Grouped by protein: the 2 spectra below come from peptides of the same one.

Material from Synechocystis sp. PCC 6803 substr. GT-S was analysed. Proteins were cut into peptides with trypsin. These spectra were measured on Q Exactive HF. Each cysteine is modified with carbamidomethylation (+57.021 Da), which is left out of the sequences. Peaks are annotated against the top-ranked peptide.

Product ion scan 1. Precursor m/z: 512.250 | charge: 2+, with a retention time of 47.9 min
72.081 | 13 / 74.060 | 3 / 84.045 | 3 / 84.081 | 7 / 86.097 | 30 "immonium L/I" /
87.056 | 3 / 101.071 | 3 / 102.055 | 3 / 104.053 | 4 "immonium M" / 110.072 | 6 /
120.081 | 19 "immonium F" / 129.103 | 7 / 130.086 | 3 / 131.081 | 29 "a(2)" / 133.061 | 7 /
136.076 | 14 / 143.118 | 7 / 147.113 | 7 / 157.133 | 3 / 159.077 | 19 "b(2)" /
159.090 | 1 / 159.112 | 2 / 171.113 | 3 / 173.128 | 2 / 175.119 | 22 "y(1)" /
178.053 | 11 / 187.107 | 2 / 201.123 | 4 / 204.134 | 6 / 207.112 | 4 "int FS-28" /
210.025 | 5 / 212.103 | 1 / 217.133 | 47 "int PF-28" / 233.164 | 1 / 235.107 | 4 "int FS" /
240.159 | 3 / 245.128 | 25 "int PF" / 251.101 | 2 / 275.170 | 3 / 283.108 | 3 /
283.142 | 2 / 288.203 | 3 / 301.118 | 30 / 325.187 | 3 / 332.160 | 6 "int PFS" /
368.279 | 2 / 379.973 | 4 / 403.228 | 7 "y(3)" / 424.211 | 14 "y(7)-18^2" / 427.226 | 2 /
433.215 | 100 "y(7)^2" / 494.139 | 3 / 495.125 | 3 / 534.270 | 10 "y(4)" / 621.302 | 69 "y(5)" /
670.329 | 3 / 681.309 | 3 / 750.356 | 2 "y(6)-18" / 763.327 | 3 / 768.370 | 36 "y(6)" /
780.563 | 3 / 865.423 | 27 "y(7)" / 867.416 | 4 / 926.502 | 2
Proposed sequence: SAPFSMIDR (confidence 99%)

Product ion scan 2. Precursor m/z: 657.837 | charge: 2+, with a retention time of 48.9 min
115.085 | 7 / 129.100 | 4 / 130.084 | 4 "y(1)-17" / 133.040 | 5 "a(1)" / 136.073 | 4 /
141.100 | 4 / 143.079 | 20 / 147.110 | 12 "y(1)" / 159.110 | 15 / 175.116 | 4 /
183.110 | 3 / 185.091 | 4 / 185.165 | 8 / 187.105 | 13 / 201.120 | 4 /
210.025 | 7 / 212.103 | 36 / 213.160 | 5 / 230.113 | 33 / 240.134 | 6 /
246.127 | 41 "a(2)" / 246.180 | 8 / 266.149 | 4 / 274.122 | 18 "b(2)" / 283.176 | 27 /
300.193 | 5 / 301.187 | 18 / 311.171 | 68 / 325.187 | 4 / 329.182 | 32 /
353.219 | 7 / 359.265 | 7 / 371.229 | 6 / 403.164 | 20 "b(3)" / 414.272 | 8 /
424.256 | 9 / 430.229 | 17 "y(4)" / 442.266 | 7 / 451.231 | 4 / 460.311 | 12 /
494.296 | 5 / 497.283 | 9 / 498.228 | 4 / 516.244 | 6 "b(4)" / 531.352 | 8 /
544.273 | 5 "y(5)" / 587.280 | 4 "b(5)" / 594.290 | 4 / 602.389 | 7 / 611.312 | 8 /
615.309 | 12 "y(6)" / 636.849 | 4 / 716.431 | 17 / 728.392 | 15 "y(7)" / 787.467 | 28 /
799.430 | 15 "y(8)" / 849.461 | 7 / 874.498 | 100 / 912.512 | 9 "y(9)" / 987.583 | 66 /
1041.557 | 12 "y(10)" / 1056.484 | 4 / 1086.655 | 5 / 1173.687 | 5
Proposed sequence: CIELAIANPADK (confidence 99%)
Probable second peptide in the scan: AASVISANAATIVK, charge 2, m/z 658.38; its peaks: 230.113 (b(3)) | 246.180 (y(2)) | 329.182 (b(4)) | 359.265 (y(3)) | 442.266 (b(5)) | 460.311 (y(4)) | 531.352 (y(5)) | 602.389 (y(6)) | 716.431 (y(7)) | 787.467 (y(8)) | 874.498 (y(9)) | 987.583 (y(10)) | 1086.655 (y(11)) | 1173.687 (y(12))

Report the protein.
Sulfolipid biosynthesis protein SqdB (sqdB, P73128).

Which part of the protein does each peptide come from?
SAPFSMIDR (101-109), CIELAIANPADK (273-284).

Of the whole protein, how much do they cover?
5% coverage, from 21 of 383 residues.